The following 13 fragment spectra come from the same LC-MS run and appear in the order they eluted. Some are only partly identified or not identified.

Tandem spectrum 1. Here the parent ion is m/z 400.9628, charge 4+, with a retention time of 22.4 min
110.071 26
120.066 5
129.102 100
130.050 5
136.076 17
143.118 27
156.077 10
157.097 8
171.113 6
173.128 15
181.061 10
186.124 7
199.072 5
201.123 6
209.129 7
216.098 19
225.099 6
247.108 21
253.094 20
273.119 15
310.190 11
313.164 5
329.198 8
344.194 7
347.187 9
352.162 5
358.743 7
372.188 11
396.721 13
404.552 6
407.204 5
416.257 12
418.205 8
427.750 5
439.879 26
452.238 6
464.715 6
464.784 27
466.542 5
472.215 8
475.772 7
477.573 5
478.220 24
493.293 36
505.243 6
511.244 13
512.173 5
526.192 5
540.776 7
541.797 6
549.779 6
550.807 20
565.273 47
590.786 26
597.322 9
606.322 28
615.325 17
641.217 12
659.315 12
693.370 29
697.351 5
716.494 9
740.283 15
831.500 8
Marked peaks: 358.743 -> y6^2, 831.500 -> y7, 416.257 -> y7^2, 464.784 -> y8^2, 310.190 -> y8^3, 493.293 -> y9^2, 329.198 -> y9^3, 550.807 -> y10^2, 615.325 -> y11^2, 693.370 -> y13^2, 216.098 -> b2, 273.119 -> b3, 372.188 -> b4, 541.797 -> y10-18^2, 606.322 -> y11-18^2, 199.072 -> b2-17, 344.194 -> a4
Suggested sequence: SQGVEDGPDTKRAKL (99%)
Molecular formula: C66H113N21O25 | Monoisotopic mass: 1599.8216 Da | Matched intensity: 30% | Taxon: Homo sapiens

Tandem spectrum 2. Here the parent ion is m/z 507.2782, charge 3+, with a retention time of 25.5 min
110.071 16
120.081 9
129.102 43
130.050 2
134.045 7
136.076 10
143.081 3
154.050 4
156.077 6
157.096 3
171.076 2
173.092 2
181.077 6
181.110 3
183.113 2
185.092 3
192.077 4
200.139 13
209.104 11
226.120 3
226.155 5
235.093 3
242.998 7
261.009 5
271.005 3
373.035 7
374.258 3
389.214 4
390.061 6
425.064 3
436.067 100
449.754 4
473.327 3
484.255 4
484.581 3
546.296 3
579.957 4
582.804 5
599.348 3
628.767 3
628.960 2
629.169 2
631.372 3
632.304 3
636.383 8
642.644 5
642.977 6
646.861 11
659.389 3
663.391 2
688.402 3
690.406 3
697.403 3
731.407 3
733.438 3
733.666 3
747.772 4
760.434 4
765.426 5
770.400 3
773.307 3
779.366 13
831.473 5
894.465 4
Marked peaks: 374.258 -> y3, 473.327 -> y4, 636.383 -> y5, 765.426 -> y6, 894.465 -> y7, 582.804 -> y10^2, 646.861 -> y11^2, 200.139 -> a2, 136.076 -> Imm-Y
Suggested sequence: NLKAAQEEYVKRA (90%)
Molecular formula: C66H110N20O21 | Monoisotopic mass: 1518.8154 Da | Matched intensity: 14% | Taxon: Homo sapiens

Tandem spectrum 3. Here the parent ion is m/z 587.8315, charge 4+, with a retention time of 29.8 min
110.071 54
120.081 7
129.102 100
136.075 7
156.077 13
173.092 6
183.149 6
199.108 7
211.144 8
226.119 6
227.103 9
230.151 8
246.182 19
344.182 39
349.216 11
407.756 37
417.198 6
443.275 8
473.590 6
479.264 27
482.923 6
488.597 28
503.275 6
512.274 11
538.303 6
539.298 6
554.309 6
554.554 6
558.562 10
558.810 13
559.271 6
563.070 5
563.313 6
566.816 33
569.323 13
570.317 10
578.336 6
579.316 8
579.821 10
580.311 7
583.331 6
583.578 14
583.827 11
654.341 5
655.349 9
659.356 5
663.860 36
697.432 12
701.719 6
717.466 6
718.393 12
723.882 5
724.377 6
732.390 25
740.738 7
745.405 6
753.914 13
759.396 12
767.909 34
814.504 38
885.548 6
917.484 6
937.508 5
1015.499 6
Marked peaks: 246.182 -> y2, 814.504 -> y7, 407.756 -> y7^2, 885.548 -> y8, 443.275 -> y8^2, 740.738 -> y20^3, 663.860 -> b12^2, 732.390 -> b13^2, 488.597 -> b13^3, 767.909 -> b14^2, 512.274 -> b14^3, 937.508 -> b17^2, 701.719 -> b19^3, 226.119 -> b2-17, 655.349 -> b12-17^2, 723.882 -> b13-17^2, 759.396 -> b14-17^2, 583.331 -> parent-18^4, 583.578 -> parent-17^4, 199.108 -> PE-28 internal, 227.103 -> PE internal, 230.151 -> TK internal, 344.182 -> ELT internal, 110.071 -> Imm-H, 583.827 -> parent-17^4 M+1, 724.377 -> b13-17^2 M+1
Suggested sequence: KNSQKIDRLDGAHAPELTKKV (90%)
Molecular formula: C101H174N32O32 | Monoisotopic mass: 2347.2972 Da | Matched intensity: 51% | Taxon: Homo sapiens

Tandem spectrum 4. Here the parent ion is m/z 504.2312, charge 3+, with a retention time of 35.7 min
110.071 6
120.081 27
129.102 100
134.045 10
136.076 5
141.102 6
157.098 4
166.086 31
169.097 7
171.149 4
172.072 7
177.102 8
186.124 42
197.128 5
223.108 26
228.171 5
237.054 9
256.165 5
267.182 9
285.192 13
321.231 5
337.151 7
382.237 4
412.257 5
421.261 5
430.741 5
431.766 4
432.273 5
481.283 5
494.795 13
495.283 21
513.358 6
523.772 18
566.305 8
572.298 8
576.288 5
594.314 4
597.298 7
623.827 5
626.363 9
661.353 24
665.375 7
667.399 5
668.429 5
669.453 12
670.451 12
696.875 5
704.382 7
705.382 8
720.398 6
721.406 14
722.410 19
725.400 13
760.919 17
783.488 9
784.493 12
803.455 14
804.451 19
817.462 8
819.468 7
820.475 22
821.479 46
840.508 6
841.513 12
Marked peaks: 134.045 -> y1, 237.054 -> y2, 626.363 -> b5, 430.741 -> b7^2, 523.772 -> b9^2, 572.298 -> b10^2, 110.071 -> Imm-H
Suggested sequence: RLQEVPHEGPMCD (90%)
Molecular formula: C62H99N19O21S2 | Monoisotopic mass: 1509.6704 Da | Matched intensity: 8%

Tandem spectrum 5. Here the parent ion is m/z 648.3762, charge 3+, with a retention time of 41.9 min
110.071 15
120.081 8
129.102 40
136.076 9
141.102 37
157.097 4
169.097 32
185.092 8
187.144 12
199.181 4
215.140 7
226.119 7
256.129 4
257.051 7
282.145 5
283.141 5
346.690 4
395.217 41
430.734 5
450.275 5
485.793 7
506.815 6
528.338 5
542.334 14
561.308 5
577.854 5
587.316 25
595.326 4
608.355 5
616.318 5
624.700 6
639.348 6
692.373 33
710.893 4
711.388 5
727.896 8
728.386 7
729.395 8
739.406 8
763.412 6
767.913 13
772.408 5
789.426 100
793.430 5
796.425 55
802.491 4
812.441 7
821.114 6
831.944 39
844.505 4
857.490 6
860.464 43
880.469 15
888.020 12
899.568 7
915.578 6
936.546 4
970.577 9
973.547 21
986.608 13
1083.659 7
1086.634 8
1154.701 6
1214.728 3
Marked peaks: 595.326 -> y4, 692.373 -> y5, 346.690 -> y5^2, 789.426 -> y6, 395.217 -> y6^2, 860.464 -> y7, 430.734 -> y7^2, 973.547 -> y8, 1086.634 -> y9, 1214.728 -> y10, 844.505 -> y14^2, 888.020 -> y15^2, 936.546 -> y16^2, 624.700 -> y16^3, 169.097 -> b2, 256.129 -> b3, 616.318 -> b6, 729.395 -> b7, 857.490 -> b8, 970.577 -> b9, 485.793 -> b9^2, 1083.659 -> b10, 542.334 -> b10^2, 1154.701 -> b11, 577.854 -> b11^2, 772.408 -> y6-17, 711.388 -> b7-18, 141.102 -> a2, 157.097 -> PS-28 internal, 185.092 -> PS internal, 608.355 -> PPERK internal, 136.076 -> Imm-Y
Suggested sequence: APSTMKIKIIAPPERKY (99%)
Molecular formula: C89H151N23O23S | Monoisotopic mass: 1942.1074 Da | Matched intensity: 56%

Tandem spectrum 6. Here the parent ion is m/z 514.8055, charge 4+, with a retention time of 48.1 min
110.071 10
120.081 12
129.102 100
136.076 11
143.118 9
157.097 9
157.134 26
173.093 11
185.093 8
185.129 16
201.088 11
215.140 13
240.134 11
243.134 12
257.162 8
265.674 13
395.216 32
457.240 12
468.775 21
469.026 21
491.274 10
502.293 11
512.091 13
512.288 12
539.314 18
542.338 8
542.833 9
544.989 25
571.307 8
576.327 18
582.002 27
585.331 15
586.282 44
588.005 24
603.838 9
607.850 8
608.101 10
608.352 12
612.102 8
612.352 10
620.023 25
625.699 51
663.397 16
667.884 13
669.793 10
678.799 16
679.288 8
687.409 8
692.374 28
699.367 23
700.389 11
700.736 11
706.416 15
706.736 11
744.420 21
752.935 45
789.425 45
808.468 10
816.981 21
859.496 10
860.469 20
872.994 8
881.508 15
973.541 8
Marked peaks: 692.374 -> y5, 789.425 -> y6, 395.216 -> y6^2, 860.469 -> y7, 973.541 -> y8, 468.775 -> y16^4, 185.129 -> b2, 542.338 -> b10^2, 157.134 -> a2, 136.076 -> Imm-Y, 469.026 -> y16^4 M+1
Suggested sequence: LAPSTMKIKIIAPPERKY (90%)
Molecular formula: C95H162N24O24S | Monoisotopic mass: 2055.1915 Da | Matched intensity: 21%
Looks chimeric with: GAKAEEILEKGLKVREYELRKN [z=5] - 257.162 -> b3, 457.240 -> b5, 586.282 -> b6, 699.367 -> b7

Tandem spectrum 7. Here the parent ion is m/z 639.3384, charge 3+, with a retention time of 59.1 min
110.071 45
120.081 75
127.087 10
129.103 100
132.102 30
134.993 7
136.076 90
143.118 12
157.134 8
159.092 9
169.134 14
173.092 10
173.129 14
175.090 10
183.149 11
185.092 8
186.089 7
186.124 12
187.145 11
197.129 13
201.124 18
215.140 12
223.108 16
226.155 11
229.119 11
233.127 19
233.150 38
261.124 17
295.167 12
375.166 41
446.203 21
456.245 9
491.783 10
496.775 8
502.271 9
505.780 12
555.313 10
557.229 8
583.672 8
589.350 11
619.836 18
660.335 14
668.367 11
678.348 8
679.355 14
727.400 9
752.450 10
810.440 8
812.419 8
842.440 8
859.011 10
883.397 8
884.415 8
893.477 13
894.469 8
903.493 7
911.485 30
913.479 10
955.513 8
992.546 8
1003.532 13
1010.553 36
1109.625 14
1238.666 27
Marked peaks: 132.102 -> y1, 233.150 -> y2, 678.348 -> y6, 197.129 -> b2, 810.440 -> b8, 911.485 -> b9, 456.245 -> b9^2, 1010.553 -> b10, 505.780 -> b10^2, 1109.625 -> b11, 555.313 -> b11^2, 1238.666 -> b12, 619.836 -> b12^2, 668.367 -> b13^2, 842.440 -> b16^2, 215.140 -> y2-18, 660.335 -> y6-18, 893.477 -> b9-18, 894.469 -> b9-17, 992.546 -> b10-18, 496.775 -> b10-18^2, 169.134 -> a2, 375.166 -> PYN internal, 446.203 -> PYNA internal, 136.076 -> Imm-Y
Suggested sequence: VPSPKVSDTVVEPYNATL (99%)
Molecular formula: C86H138N20O29 | Monoisotopic mass: 1914.9939 Da | Matched intensity: 45%

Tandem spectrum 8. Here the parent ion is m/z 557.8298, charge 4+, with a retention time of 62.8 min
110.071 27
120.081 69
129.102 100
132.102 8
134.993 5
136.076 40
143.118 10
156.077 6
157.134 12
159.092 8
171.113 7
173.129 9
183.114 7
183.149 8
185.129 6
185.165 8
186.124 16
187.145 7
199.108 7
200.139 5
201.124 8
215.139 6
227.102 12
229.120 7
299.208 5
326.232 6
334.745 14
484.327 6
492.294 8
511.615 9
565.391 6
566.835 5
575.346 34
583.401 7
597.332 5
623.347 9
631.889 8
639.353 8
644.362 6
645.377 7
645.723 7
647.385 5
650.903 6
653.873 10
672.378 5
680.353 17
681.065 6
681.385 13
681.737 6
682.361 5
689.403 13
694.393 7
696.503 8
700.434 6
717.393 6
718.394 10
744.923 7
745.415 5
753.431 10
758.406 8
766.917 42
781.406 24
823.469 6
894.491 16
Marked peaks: 492.294 -> y4, 680.353 -> y6, 781.406 -> y7, 894.491 -> y8, 597.332 -> y11^2, 653.873 -> y12^2, 718.394 -> y13^2, 766.917 -> y14^2, 511.615 -> y14^3, 823.469 -> y15^2, 200.139 -> b2, 299.208 -> b3, 484.327 -> b5, 583.401 -> b6, 575.346 -> b11^2, 758.406 -> y14-17^2, 183.114 -> b2-17, 565.391 -> b6-18, 566.835 -> b11-17^2, 639.353 -> PELNGK internal, 120.081 -> Imm-F
Suggested sequence: KAVGKVIPELNGKLTGMAFRV (50%); or KAVGKVLPELNGKLTGMAFRV (50%)
The sequence fits with Ile and with Leu.

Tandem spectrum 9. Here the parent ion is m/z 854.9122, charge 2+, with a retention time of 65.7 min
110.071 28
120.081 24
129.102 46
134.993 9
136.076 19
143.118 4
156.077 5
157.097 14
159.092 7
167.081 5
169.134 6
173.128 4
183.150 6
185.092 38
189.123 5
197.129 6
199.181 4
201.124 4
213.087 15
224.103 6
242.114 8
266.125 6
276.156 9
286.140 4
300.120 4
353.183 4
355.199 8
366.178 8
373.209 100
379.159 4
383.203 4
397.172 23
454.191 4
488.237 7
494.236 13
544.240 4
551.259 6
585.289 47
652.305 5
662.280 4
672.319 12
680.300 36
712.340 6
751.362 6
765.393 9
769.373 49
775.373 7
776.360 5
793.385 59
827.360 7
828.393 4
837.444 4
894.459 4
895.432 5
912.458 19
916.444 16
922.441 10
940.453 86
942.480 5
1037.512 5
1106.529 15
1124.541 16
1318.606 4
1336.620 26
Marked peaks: 189.123 -> y2, 276.156 -> y3, 373.209 -> y4, 488.237 -> y5, 585.289 -> y6, 672.319 -> y7, 769.373 -> y8, 916.444 -> y9, 366.178 -> b3, 494.236 -> b4, 551.259 -> b5, 680.300 -> b6, 793.385 -> b7, 940.453 -> b8, 1037.512 -> b9, 1124.541 -> b10, 1336.620 -> b12, 355.199 -> y4-18, 751.362 -> y8-18, 775.373 -> b7-18, 776.360 -> b7-17, 922.441 -> b8-18, 1106.529 -> b10-18, 1318.606 -> b12-18, 201.124 -> a2, 652.305 -> a6, 765.393 -> a7, 912.458 -> a8, 157.097 -> PS-28 internal, 167.081 -> PS-18 internal, 185.092 -> PS internal, 213.087 -> PD internal, 224.103 -> PSG-18 internal, 242.114 -> PSG internal, 266.125 -> HQ internal, 300.120 -> SPD internal, 397.172 -> PSPD internal, 454.191 -> PDPSG internal, 110.071 -> Imm-H, 120.081 -> Imm-F
Suggested sequence: LDHQGELFPSPDPSGL (99%)
Molecular formula: C76H113N19O26 | Monoisotopic mass: 1707.8104 Da | Matched intensity: 81% | Taxon: Homo sapiens

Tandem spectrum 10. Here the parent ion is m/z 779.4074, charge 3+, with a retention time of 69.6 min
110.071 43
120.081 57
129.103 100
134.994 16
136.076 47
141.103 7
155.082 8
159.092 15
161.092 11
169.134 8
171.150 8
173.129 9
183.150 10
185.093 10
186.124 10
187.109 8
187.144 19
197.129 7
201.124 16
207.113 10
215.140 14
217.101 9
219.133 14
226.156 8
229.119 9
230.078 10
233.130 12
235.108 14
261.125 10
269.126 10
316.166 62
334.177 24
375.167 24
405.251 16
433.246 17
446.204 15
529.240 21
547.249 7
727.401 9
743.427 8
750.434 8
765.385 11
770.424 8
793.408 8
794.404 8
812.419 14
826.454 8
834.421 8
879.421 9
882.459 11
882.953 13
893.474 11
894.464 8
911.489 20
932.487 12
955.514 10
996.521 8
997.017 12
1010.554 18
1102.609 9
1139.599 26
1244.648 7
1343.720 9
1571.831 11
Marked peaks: 219.133 -> y2, 765.385 -> y7, 235.108 -> b2, 334.177 -> b3, 433.246 -> b4, 1244.648 -> b12, 1343.720 -> b13, 1571.831 -> b15, 201.124 -> y2-18, 217.101 -> b2-18, 316.166 -> b3-18, 207.113 -> a2, 405.251 -> a4, 375.167 -> PYN internal, 446.204 -> PYNA internal, 547.249 -> PYNAT internal, 120.081 -> Imm-F, 136.076 -> Imm-Y
Suggested sequence: FSVVPSPKVSDTVVEPYNATLS (90%)
Molecular formula: C106H166N24O35 | Monoisotopic mass: 2335.1947 Da | Matched intensity: 37%

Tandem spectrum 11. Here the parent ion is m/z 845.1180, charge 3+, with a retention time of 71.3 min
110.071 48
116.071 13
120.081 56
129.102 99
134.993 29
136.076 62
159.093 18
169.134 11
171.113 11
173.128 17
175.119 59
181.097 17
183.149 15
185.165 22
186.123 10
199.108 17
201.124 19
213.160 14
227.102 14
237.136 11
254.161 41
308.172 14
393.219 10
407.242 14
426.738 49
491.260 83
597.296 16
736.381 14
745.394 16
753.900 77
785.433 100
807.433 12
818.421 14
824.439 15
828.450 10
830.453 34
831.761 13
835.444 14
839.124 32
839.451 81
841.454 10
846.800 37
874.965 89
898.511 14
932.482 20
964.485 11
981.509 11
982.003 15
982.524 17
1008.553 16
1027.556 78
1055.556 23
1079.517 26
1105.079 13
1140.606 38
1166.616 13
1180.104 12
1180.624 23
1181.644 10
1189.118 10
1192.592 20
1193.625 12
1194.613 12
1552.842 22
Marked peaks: 175.119 -> y1, 597.296 -> y5, 426.738 -> y7^2, 981.509 -> y8, 491.260 -> y8^2, 753.900 -> y13^2, 818.421 -> y14^2, 874.965 -> y15^2, 932.482 -> y16^2, 982.003 -> y17^2, 1055.556 -> y18^2, 1105.079 -> y19^2, 1140.606 -> y20^2, 254.161 -> b2, 785.433 -> b7, 393.219 -> b7^2, 898.511 -> b8, 1027.556 -> b9, 1552.842 -> b14, 841.454 -> b15^2, 1180.104 -> b21^2, 736.381 -> y6-17, 835.444 -> y7-17, 964.485 -> y8-17, 1079.517 -> y9-17, 1192.592 -> y10-17, 745.394 -> y13-17^2, 237.136 -> b2-17, 308.172 -> b3-17, 407.242 -> b4-17, 839.124 -> parent-18^3, 839.451 -> parent-17^3, 171.113 -> AV internal, 173.128 -> TV-28 internal, 181.097 -> PT-18 internal, 185.165 -> VI-28 internal, 199.108 -> PT internal, 201.124 -> TV internal, 213.160 -> VI internal, 227.102 -> EP internal, 120.081 -> Imm-F, 136.076 -> Imm-Y
Suggested sequence: PRAVFVDLEPTVIDEVRTGTYR (99%)
Molecular formula: C113H181N31O35 | Monoisotopic mass: 2532.3336 Da | Matched intensity: 73%

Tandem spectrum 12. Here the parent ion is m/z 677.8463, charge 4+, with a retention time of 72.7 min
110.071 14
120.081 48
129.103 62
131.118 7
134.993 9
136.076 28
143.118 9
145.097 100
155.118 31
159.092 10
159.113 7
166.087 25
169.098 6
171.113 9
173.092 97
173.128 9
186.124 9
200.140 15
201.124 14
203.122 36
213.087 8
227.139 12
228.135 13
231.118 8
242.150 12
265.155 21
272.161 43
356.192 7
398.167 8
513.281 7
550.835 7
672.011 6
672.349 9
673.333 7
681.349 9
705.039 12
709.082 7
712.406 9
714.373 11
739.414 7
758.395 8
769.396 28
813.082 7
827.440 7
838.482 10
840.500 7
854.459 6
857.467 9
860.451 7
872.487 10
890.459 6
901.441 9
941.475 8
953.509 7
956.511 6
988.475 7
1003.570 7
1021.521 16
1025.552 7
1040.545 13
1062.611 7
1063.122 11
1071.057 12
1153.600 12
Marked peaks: 166.087 -> y1, 265.155 -> y2, 712.406 -> y6, 840.500 -> y7, 1003.570 -> y8, 1153.600 -> y20^2, 769.396 -> y20^3, 813.082 -> y21^3, 173.092 -> b2, 272.161 -> b3, 145.097 -> a2, 143.118 -> AV-28 internal, 171.113 -> AV internal, 173.128 -> IS-28 internal, 186.124 -> KG internal, 201.124 -> IS internal, 203.122 -> VM-28 internal, 213.087 -> PD internal, 231.118 -> VM internal, 398.167 -> PDGQ internal, 673.333 -> PDGQFK internal, 120.081 -> Imm-F, 136.076 -> Imm-Y
Suggested sequence: TAVMPDGQFKDISLSDYKGKYVVF (90%)
Molecular formula: C125H190N28O37S | Monoisotopic mass: 2707.3567 Da | Matched intensity: 55% | Taxon: Homo sapiens

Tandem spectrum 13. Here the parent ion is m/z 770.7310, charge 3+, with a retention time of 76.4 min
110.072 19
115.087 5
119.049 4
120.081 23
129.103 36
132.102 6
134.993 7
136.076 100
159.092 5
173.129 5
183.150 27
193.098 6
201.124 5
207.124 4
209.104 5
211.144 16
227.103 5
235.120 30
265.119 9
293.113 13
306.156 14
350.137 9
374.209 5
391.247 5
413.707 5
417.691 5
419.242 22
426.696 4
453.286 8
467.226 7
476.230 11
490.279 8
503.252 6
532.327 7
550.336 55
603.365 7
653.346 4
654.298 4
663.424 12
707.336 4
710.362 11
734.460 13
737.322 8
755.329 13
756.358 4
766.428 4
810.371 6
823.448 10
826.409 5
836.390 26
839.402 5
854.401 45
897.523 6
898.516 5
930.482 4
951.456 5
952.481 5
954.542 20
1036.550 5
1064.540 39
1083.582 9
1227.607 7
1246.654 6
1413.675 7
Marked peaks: 132.102 -> y1, 453.286 -> y4, 550.336 -> y5, 663.424 -> y6, 734.460 -> y7, 897.523 -> y8, 954.542 -> y9, 1083.582 -> y10, 1246.654 -> y11, 755.329 -> b8, 854.401 -> b9, 951.456 -> b10, 476.230 -> b10^2, 1064.540 -> b11, 1227.607 -> b12, 1413.675 -> b14, 707.336 -> b14^2, 737.322 -> b8-18, 836.390 -> b9-18, 467.226 -> b10-18^2, 826.409 -> a9, 1036.550 -> a11, 173.129 -> VT-28 internal, 183.150 -> PI-28 internal, 201.124 -> VT internal, 207.124 -> PH-28 internal, 209.104 -> HA internal, 211.144 -> PI internal, 235.120 -> PH internal, 265.119 -> YE-28 internal, 293.113 -> YE internal, 306.156 -> PHA internal, 350.137 -> YEG internal, 374.209 -> PIY internal, 419.242 -> ALPH internal, 503.252 -> PIYE internal, 110.072 -> Imm-H, 136.076 -> Imm-Y
Suggested sequence: SGDGVTHTVPIYEGYALPHAIL (99%)
Molecular formula: C106H160N26O32 | Monoisotopic mass: 2309.1692 Da | Matched intensity: 76%

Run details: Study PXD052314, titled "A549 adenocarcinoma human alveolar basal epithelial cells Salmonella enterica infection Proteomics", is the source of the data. The study covers Escherichia coli and Homo sapiens. Recorded for this sample: strain: A549; material: cells. Sample preparation did not include digestion with a protease. Measured on Orbitrap Exploris 480 (HCD).